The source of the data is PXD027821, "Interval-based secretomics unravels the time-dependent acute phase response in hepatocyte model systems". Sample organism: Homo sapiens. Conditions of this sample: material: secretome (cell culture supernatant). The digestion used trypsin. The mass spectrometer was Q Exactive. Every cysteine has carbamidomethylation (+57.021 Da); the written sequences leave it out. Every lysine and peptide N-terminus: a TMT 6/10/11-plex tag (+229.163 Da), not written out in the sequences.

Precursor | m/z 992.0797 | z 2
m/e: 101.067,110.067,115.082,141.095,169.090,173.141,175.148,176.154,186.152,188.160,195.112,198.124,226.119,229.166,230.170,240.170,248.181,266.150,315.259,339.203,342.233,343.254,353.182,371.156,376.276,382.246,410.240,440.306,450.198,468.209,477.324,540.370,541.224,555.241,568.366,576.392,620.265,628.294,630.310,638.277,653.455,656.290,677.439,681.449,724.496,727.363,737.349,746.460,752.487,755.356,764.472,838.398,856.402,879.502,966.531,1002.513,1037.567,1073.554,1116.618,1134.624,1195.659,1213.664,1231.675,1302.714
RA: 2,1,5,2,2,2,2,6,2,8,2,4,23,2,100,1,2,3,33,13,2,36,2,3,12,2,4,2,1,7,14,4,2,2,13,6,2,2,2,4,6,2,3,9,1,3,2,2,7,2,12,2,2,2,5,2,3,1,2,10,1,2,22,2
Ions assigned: y1 +K 376.276; y2 +T 477.324; y3 +V 576.392; y4 +T 677.439; y5 +S 764.472; y6 +D 879.502; y7 +S 966.531; y8 +A 1037.567; y9 +P 1134.624; y10 +P 1231.675; y11 +A 1302.714; b1 +I 343.254; b2 +P 440.306; b3 +Q 568.366; b4 +L 681.449; b5 +A 752.487; y5-H2O 746.460; y9-H2O 1116.618; y10-H2O 1213.664; a1 315.259; a3 540.370; a4 653.455; a5 724.496; internal PP 195.112; internal PQ-CO 198.124; internal PQ 226.119; internal APP 266.150; internal PQL 339.203; internal PPAS 353.182; internal PASD 371.156; internal PQLA 410.240; internal PPASD 468.209; internal PPASDS 555.241; cleaved tag 230.170
Candidate: IPQLAPPASDSTVTK (firm)
Theoretical neutral mass: 1982.1454 Da
Mass error: -0.3 ppm
Share of listed intensity explained: 84%
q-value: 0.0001
Source protein: Serine/threonine-protein kinase N2 (PKN2, Q16513)
Species: Homo sapiens
Measured neutral mass: 1982.145 Da
Residues whose order the peaks leave open: none